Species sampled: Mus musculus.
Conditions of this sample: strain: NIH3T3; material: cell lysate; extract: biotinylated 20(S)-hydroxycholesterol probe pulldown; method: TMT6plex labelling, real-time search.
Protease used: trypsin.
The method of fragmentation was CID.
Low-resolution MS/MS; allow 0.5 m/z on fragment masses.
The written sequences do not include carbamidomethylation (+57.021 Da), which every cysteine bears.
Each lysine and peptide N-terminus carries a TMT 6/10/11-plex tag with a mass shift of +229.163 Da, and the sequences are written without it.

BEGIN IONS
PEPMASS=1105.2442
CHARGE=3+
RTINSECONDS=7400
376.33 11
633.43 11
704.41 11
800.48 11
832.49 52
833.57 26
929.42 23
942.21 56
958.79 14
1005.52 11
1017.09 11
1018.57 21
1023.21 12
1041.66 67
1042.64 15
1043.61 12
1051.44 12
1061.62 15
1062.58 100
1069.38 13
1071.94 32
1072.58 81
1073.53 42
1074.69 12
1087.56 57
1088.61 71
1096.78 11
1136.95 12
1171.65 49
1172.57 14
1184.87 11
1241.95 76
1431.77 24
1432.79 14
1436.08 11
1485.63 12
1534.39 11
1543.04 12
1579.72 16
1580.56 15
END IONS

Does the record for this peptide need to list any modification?
No, nothing to report.

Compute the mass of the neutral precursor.
Using (m/z − 1.00728) × 3, the mass is 3312.711 Da.

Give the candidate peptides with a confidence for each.
DVELNELEPEKQPMNAADGAAAGEK
How sure: 99%

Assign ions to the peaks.
| m/z | ion |
|---|---|
| 376.33 | y(1)+ |
| 633.43 | y(4)+ |
| 704.41 | y(5)+ |
| 832.49 | y(7)+ |
| 1018.57 | y(9)+ |
| 1431.77 | y(13)+ |
| 1071.94 | y(17)++ |
| 1136.95 | y(18)++ |
| 1436.08 | y(23)++ |
| 1485.63 | y(24)++ |
| 800.48 | b(5)+ |
| 929.42 | b(6)+ |
| 1171.65 | b(8)+ |
| 942.21 | b(12)++ |
| 1241.95 | b(18)++ |
| 833.57 | y(7)+ isotope |
| 1172.57 | b(8)+ isotope |
| 1432.79 | y(13)+ isotope |